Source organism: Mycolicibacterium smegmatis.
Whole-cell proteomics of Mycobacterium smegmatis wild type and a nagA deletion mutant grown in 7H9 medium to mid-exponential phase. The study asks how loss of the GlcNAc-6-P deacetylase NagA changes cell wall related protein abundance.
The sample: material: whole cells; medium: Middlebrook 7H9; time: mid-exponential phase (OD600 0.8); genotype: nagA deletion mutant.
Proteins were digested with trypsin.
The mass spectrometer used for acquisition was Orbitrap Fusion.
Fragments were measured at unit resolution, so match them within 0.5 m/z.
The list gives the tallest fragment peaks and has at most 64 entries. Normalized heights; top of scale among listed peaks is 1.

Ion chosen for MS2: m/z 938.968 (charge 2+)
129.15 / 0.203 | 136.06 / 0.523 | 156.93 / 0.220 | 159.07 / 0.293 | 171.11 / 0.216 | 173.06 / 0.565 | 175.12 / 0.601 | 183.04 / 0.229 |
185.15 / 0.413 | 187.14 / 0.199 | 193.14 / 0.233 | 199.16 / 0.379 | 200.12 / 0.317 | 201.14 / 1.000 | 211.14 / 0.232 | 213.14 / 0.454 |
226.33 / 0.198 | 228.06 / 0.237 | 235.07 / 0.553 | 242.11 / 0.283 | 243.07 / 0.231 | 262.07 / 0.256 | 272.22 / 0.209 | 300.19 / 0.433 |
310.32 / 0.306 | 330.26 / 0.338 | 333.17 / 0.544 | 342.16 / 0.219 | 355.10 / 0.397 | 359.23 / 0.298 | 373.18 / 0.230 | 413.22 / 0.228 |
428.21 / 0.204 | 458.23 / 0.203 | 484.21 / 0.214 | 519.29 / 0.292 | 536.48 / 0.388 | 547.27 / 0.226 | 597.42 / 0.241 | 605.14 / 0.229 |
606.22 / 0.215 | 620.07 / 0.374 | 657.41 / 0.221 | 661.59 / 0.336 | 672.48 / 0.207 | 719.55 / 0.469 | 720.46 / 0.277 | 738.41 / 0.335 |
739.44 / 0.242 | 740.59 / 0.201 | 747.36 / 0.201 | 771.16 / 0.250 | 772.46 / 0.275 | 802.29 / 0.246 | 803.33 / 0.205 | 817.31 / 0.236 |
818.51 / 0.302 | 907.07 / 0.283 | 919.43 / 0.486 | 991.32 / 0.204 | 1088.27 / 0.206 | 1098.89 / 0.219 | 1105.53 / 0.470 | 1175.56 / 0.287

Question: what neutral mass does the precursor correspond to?
The calculation (m/z − 1.00728) × 2 returns 1875.921 Da.

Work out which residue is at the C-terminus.
Arginine, i.e. R.

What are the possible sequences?
TVVLDDEWTVVTADGTR
Posterior probability: 99%

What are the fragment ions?
m/z 159.07: immonium W
m/z 173.06: a2
m/z 175.12: y1
m/z 183.04: b2-H2O
m/z 201.14: b2
m/z 272.22: a3
m/z 300.19: b3
m/z 333.17: y3
m/z 413.22: b4
m/z 519.29: y5
m/z 719.55: y7
m/z 720.46: y7 M+1
m/z 772.46: b7
m/z 818.51: y8
m/z 919.43: y9
m/z 1105.53: y10

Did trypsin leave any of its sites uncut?
No missed cleavages.

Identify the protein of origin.
Methionine aminopeptidase (map-1, I7FYA7), residues 229 to 245.

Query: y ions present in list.
y1, y3, y5, y7, y8, y9 and y10.